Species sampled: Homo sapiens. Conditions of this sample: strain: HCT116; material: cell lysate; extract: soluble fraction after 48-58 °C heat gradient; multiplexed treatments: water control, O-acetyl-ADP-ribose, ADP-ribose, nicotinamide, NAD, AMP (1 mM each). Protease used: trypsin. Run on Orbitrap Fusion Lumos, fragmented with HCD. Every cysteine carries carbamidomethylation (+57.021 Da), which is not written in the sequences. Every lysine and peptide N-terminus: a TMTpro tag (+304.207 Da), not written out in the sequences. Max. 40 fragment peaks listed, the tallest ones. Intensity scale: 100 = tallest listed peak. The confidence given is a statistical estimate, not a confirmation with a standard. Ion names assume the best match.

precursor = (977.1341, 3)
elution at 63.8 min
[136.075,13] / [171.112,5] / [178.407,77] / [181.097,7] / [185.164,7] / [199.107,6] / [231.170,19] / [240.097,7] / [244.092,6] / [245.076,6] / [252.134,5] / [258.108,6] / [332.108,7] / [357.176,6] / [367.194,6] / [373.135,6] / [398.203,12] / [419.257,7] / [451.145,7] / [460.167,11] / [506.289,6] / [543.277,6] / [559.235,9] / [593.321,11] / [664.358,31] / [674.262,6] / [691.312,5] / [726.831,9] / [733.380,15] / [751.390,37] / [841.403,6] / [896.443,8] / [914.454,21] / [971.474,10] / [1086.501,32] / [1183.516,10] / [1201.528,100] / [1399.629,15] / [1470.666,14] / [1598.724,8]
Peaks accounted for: 1201.528 -> b9 | 751.390 -> b5 | 1086.501 -> b8 | 664.358 -> b4 | 914.454 -> b6 | 231.170 -> y2 | 1399.629 -> b11 | 733.380 -> b5-18 | 1470.666 -> b12 | 136.075 -> imm(Y) | 398.203 -> internal PTAQ | 460.167 -> internal SDEQ | 593.321 -> b3 | 1183.516 -> b9-18 | 971.474 -> b7 | 896.443 -> b6-18 | 1598.724 -> b13 | 419.257 -> b1 | 451.145 -> internal YGDD | 181.097 -> internal PT-18 | 332.108 -> internal SDE | 240.097 -> internal EQ-18 | 258.108 -> internal EQ | 199.107 -> internal PT | 244.092 -> internal QD | 357.176 -> internal LQD | 373.135 -> internal DEQ | 506.289 -> b2 | 245.076 -> internal DE | 171.112 -> internal PT-28
Sequence: NSSASYGDDPTAQSLQDVSDEQVLV
Reliability: 99%
Molecular formula: C116[13C]7H194N30[15N]2O50; Theoretical neutral mass: 2928.3797 Da; Share of listed intensity explained: 77%; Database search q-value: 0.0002; Protein: Protein diaphanous homolog 1 (DIAPH1, O60610); Taxon: Homo sapiens; Observed mass: 2928.380 Da